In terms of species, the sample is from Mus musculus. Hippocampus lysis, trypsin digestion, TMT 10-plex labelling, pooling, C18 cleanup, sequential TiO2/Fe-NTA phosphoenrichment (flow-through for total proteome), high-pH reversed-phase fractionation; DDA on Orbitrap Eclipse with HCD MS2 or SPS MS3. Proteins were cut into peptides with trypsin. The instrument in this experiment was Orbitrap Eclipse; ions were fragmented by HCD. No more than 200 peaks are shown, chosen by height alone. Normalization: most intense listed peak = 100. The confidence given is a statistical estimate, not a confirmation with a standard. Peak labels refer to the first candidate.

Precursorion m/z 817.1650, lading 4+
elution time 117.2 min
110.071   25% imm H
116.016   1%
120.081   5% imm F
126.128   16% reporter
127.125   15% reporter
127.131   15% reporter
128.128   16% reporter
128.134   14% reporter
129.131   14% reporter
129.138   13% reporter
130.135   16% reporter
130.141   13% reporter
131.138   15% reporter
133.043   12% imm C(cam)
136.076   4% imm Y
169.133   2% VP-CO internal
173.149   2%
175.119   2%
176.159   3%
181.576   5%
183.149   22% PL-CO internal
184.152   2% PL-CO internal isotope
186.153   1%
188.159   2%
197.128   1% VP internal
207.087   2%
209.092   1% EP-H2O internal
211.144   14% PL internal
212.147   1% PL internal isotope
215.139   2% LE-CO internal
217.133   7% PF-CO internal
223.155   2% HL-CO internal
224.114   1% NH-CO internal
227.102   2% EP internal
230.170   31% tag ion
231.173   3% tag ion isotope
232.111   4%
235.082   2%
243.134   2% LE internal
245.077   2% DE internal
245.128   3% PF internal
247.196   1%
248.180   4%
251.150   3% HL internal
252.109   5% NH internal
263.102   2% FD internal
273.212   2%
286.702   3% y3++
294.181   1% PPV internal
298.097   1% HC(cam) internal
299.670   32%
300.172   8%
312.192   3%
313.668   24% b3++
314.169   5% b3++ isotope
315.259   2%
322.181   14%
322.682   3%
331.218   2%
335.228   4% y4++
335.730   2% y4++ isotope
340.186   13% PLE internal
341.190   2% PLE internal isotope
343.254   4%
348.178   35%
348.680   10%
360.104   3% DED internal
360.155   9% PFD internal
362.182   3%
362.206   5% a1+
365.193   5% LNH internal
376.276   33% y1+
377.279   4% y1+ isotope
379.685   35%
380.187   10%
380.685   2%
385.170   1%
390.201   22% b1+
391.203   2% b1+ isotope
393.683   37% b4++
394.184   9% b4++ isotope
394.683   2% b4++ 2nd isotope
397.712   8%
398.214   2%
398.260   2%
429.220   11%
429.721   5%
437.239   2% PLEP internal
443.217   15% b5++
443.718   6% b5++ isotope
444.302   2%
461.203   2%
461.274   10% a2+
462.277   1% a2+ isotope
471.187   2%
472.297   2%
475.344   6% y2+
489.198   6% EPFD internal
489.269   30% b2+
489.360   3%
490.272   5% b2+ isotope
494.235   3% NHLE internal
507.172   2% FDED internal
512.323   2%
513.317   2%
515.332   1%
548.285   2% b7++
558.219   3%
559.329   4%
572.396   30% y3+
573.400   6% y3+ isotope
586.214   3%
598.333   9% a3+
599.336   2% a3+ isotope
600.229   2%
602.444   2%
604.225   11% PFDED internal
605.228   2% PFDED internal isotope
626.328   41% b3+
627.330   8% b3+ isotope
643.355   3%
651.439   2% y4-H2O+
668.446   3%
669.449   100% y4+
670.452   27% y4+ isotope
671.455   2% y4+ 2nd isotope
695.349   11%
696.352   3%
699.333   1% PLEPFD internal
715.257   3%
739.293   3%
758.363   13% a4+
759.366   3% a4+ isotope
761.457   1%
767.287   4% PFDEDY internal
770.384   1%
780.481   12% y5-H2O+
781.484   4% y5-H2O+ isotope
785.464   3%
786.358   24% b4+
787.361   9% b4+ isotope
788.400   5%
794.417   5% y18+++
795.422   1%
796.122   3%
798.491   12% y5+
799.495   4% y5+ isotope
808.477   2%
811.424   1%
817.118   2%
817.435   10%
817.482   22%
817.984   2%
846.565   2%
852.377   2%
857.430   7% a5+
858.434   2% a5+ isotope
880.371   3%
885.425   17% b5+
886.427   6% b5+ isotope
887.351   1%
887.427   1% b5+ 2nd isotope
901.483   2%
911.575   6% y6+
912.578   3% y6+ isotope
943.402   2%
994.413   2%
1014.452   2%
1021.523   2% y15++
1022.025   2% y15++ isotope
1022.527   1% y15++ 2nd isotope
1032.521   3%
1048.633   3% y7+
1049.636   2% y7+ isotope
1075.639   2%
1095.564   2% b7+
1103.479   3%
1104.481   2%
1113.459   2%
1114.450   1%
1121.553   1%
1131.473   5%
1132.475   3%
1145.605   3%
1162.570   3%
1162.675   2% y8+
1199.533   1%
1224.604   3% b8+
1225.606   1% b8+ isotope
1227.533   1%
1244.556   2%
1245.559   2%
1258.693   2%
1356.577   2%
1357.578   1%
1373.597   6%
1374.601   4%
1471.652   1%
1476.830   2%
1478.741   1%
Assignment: (tmt)-C(cam)VHC(cam)VPLEPFDEDYLNHLEPPVK(tmt) (confidence 0.99)
Modified residues: a TMT 6/10/11-plex tag on the N-terminus, carbamidomethylation on C1, carbamidomethylation on C4 and a TMT 6/10/11-plex tag on K23
Formula: C142[13C]8H227N33[15N]2O42S2
Theoretical neutral mass: 3264.6353 Da
Mass error: -1.4 ppm
Intensity explained: 71%
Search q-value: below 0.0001
Taxon: Mus musculus
Residues whose order the peaks leave open: P6-L7, P9-L15